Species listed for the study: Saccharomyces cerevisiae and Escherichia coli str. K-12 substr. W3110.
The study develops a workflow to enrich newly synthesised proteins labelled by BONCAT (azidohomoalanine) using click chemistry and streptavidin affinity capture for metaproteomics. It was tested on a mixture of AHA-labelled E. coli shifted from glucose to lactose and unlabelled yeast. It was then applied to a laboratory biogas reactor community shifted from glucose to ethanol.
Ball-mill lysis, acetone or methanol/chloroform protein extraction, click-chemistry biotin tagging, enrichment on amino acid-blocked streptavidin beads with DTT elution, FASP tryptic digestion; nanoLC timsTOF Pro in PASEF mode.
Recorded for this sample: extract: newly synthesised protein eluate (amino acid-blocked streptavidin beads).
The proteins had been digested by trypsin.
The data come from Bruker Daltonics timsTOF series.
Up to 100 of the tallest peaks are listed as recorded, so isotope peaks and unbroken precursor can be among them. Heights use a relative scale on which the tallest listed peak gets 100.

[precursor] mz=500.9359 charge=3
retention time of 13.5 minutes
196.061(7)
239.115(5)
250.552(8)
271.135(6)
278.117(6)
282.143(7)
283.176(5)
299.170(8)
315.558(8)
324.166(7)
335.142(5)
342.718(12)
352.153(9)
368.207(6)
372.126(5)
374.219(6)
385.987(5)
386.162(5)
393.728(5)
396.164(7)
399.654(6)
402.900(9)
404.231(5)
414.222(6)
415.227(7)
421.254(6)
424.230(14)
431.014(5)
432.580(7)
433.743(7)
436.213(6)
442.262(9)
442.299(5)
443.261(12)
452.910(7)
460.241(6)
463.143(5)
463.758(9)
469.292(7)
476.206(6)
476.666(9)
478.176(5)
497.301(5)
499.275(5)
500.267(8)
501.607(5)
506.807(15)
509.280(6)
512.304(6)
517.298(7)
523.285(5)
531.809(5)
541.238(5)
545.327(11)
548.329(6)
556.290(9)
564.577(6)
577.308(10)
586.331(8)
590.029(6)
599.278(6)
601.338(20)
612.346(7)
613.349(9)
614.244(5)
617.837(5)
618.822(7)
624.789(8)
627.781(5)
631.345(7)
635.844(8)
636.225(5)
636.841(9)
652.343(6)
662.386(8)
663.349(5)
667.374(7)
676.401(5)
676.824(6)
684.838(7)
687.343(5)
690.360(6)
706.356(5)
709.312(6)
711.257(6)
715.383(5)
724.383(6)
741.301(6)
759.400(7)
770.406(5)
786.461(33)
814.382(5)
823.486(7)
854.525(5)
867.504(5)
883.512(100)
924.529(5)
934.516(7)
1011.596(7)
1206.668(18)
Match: NVEM[+15.9949]KPGKGGQLAR
Confidence: weak, 45%
Precursor neutral mass: 1499.786 Da
Assigned peaks: y9+ = 883.512 | y8+ = 786.461 | y6+ = 601.338 | y9++ = 442.262 | internal GQL = 299.170 | y12-NH3++ = 635.844 | y10+ = 1011.596 | y9-NH3++ = 433.743 | internal KPG = 283.176 | y8++ = 393.728